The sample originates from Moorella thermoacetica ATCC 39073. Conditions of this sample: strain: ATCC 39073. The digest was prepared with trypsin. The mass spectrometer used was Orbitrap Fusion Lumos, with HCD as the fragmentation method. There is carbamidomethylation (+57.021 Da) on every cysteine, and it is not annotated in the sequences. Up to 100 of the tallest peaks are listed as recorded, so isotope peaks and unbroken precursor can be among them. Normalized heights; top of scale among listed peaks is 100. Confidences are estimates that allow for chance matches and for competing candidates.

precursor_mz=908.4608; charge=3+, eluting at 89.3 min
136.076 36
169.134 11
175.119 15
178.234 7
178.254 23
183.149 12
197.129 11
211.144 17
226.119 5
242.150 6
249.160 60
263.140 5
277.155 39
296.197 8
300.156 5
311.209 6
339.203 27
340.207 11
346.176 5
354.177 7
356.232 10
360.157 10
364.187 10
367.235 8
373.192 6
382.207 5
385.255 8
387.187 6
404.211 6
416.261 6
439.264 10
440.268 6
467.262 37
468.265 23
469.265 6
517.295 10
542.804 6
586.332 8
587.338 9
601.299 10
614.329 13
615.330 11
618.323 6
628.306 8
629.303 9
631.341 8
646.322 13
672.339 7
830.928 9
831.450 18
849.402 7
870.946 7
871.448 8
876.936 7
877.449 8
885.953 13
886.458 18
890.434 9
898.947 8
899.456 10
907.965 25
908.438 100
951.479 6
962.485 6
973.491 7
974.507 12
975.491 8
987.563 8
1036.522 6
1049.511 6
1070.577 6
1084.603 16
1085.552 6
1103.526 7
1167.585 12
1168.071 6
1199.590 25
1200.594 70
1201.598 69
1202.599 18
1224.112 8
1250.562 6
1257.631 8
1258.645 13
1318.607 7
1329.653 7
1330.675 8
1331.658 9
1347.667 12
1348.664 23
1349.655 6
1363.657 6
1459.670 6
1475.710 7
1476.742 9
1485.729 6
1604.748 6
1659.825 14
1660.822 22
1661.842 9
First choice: IYIFDTTLRDGEQSPGVSLNIQEK
Assignment confidence: 90%
Elemental formula: C120H191N31O41 | Calculated mass: 2722.3814 Da | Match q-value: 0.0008
Identified fragments:
a2 249.16
b2 277.16
Imm-Y 136.08
y7 831.45
y10 1084.60
y21^2+ 1167.59
y4 517.30
y9 987.56
y5 631.34
y22^2+ 1224.11
y20-NH3^2+ 1085.55
y3 404.21
y14 1485.73
y10^2+ 542.80
y3-NH3 387.19
y19^2+ 1036.52
Likely interfering peptide: YLSMEPVVAAPEAEYAIKEEDLPR (3+), giving y1 175.12, b3 364.19, y3 385.26, y7 886.46, y9 1070.58